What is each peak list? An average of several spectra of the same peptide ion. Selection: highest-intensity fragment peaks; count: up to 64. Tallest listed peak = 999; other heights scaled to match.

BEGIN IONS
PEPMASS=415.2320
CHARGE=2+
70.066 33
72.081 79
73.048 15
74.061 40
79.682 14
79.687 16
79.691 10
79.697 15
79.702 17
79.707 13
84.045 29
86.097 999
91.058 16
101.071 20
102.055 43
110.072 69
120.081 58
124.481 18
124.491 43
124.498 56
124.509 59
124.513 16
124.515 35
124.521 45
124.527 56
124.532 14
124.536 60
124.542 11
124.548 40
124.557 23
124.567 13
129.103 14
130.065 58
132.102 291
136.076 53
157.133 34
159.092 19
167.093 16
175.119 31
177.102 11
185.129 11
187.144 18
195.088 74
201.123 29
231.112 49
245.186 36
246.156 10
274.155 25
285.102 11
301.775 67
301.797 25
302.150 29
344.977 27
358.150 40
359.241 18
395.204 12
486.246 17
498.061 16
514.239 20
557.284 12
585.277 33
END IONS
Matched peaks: 132.102 (y1); 245.186 (y2); 195.088 (b2); 358.150 (b3); 514.239 (b5); 585.277 (b6); 167.093 (a2); 486.246 (a5); 557.284 (a6); 157.133 (internal AL-CO); 185.129 (internal AL); 72.081 (imm(V)); 86.097 (imm(L/I)); 110.072 (imm(H)); 136.076 (imm(Y))
Candidate: GHYGVALL
Chance of being right: 0.99
Intensity explained: 58%
Protein: Exodeoxyribonuclease III (xthA, P09030)
Position in protein: 61-68
Order not fixed by the main ion series: G1-H2, G4-V5

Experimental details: Sample organism: Escherichia coli. Tandem mass spectra were obtained by HCD.